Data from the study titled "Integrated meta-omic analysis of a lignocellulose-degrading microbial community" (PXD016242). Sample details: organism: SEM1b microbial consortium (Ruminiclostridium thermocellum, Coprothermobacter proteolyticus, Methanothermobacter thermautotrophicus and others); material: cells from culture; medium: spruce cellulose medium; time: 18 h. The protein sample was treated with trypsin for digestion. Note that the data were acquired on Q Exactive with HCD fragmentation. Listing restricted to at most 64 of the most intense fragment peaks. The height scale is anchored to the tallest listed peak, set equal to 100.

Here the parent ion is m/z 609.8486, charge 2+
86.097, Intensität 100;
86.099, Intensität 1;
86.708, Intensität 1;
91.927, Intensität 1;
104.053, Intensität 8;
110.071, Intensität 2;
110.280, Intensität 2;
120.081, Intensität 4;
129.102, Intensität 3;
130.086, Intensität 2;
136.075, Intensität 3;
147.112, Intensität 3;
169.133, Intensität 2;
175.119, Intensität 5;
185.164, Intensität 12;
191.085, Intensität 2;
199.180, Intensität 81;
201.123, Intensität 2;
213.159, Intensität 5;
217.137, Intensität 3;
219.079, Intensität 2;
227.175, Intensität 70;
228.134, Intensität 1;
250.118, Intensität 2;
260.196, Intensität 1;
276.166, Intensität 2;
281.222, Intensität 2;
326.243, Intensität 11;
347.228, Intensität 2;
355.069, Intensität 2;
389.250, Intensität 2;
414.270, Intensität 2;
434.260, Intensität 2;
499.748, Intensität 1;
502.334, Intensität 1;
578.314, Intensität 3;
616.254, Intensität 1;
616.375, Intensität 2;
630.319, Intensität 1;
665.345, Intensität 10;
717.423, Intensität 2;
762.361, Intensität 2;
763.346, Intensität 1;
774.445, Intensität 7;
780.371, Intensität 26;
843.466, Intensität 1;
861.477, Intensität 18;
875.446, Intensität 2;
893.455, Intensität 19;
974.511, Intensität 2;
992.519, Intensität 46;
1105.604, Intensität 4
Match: IIMSGTNIITR, probability 99%
Modifications: none
Calculated monoisotopic mass: 1217.6802 Da
Bond coverage: 10 of 10
Organism: Acetivibrio thermocellus
Observed mass: 1217.683 Da
Order not shown by the fragments: none
Fragment ions:
86.097, Intensität 100 "imm. L/I";
86.099, Intensität 1 "unknown";
86.708, Intensität 1 "unknown";
91.927, Intensität 1 "unknown";
104.053, Intensität 8 "imm. M";
110.071, Intensität 2 "unknown";
110.280, Intensität 2 "unknown";
120.081, Intensität 4 "unknown";
129.102, Intensität 3 "unknown";
130.086, Intensität 2 "unknown";
136.075, Intensität 3 "unknown";
147.112, Intensität 3 "unknown";
169.133, Intensität 2 "unknown";
175.119, Intensität 5 "y1+";
185.164, Intensität 12 "unknown";
191.085, Intensität 2 "int. MS-CO";
199.180, Intensität 81 "a2+";
201.123, Intensität 2 "unknown";
213.159, Intensität 5 "unknown";
217.137, Intensität 3 "unknown";
219.079, Intensität 2 "int. MS";
227.175, Intensität 70 "b2+";
228.134, Intensität 1 "int. NI";
250.118, Intensität 2 "unknown";
260.196, Intensität 1 "unknown";
276.166, Intensität 2 "y2+";
281.222, Intensität 2 "unknown";
326.243, Intensität 11 "unknown";
347.228, Intensität 2 "unknown";
355.069, Intensität 2 "unknown";
389.250, Intensität 2 "y3+";
414.270, Intensität 2 "unknown";
434.260, Intensität 2 "unknown";
499.748, Intensität 1 "unknown";
502.334, Intensität 1 "y4+";
578.314, Intensität 3 "unknown";
616.254, Intensität 1 "unknown";
616.375, Intensität 2 "y5+";
630.319, Intensität 1 "unknown";
665.345, Intensität 10 "unknown";
717.423, Intensität 2 "y6+";
762.361, Intensität 2 "unknown";
763.346, Intensität 1 "unknown";
774.445, Intensität 7 "y7+";
780.371, Intensität 26 "unknown";
843.466, Intensität 1 "y8-H2O+";
861.477, Intensität 18 "y8+";
875.446, Intensität 2 "unknown";
893.455, Intensität 19 "unknown";
974.511, Intensität 2 "y9-H2O+";
992.519, Intensität 46 "y9+";
1105.604, Intensität 4 "y10+"